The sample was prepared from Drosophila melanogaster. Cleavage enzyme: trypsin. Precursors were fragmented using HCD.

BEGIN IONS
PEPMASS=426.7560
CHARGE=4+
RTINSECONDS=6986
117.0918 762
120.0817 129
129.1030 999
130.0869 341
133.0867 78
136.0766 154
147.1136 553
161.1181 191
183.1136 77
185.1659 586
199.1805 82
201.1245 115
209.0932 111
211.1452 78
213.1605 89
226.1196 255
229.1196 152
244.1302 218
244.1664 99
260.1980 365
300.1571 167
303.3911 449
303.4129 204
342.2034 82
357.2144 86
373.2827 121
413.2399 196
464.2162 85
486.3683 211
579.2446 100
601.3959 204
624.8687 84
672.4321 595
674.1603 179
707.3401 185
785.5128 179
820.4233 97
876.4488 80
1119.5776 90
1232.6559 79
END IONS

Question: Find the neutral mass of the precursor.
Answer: 1702.995 Da; that is (m/z − 1.00728) times 4.

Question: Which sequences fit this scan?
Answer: VIDKYGDKIADLLLK
Estimated probability: 99%
Other contenders: nothing close

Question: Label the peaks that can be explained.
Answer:
147.11: y1
260.20: y2
373.28: y3
486.37: y4
601.40: y5
672.43: y6
785.51: y7
624.87: y11++
213.16: b2
129.10: y1-H2O
130.09: y1-NH3
185.17: a2
300.16: int. IAD
342.20: int. DLL
357.21: int. IDK
413.24: int. IADL
464.22: int. DKYG
136.08: Y immonium

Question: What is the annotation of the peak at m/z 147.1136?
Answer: The ion observed at m/z 147.1136 is y1. It represents the last residue (K), charge 1+.

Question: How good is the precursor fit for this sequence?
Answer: Using the theoretical m/z of 426.7540, one obtains an error of +4.7 ppm.

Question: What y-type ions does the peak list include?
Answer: y1, y2, y3, y4, y5, y6, y7 and y11.

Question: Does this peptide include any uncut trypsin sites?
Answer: After K4 and K8; 2 in total.